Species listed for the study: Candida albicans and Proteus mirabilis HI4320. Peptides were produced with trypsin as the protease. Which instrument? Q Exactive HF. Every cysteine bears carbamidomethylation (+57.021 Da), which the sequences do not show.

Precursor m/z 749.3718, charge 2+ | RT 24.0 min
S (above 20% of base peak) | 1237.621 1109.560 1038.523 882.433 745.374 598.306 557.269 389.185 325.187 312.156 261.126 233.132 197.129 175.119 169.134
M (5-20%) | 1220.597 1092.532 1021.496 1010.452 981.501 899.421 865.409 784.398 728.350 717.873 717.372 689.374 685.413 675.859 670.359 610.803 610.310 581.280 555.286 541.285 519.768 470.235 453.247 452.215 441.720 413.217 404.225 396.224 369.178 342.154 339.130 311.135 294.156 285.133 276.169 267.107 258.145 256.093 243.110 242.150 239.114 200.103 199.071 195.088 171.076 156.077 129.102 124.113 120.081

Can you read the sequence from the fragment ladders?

The precursor appears at m/z 749.3718 with charge 2+; its neutral mass is 1496.729 Da.

y series read C-terminus first; origin at water plus a proton (19.018):
y1 175.119: +156.101 = R
y2 276.169: +101.050 = T
y3 404.225: +128.056 = Q
y4 541.285: +137.060 = H
y5 598.306: +57.021 = G
y6 745.374: +147.068 = F
y7 882.433: +137.059 = H
y8 981.501: +99.068 = V
y9 1038.523: +57.022 = G
y10 1109.560: +71.037 = A
y11 1237.621: +128.061 = Q
Step from the final y ion to the whole peptide (MH+): 260.12 = a gap (could be L/I + M(+15.99), or P + Y, in either order)

In the b series, reading runs from the N-terminus and begins at a proton (1.007):
b2 261.126: +260.119 = a gap (could be L/I + M(+15.99), or P + Y, in either order)
b3 389.185: +128.059 = Q

Result: (260.119 Da)QAGVHFGHQTR, incomplete where a mass is shown.

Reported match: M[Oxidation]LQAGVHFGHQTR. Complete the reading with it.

260.119 = M[Oxidation]L (calculated 260.119)
Calculated mass 1496.731 Da; observed 1496.729 Da.

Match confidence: very strong
Ions assigned: 120.08: immonium F, 175.12: y1, 195.09: internal GH, 197.13: b2-CH4SO, 200.10: internal QA, 233.13: a2, 242.15: internal LQ, 261.13: b2, 276.17: y2, 285.13: internal HF, 294.16: internal GVH, 325.19: b3-CH4SO, 342.15: internal HFG, 389.19: b3, 396.22: b4-CH4SO, 404.23: y3, 441.72: y7^2, 453.25: b5-CH4SO, 519.77: y9^2, 541.29: y4, 555.29: y10^2, 581.28: y5-NH3, 598.31: y5, 610.31: y11-H2O^2, 610.80: y11-NH3^2, 675.86: y12^2, 689.37: b7-CH4SO, 717.37: precursor-CH4SO^2, 717.87: precursor-CH4SO^2 13C, 728.35: y6-NH3, 745.37: y6, 865.41: y7-NH3, 882.43: y7, 981.50: y8, 1021.50: y9-NH3, 1038.52: y9, 1092.53: y10-NH3, 1109.56: y10, 1220.60: y11-NH3, 1237.62: y11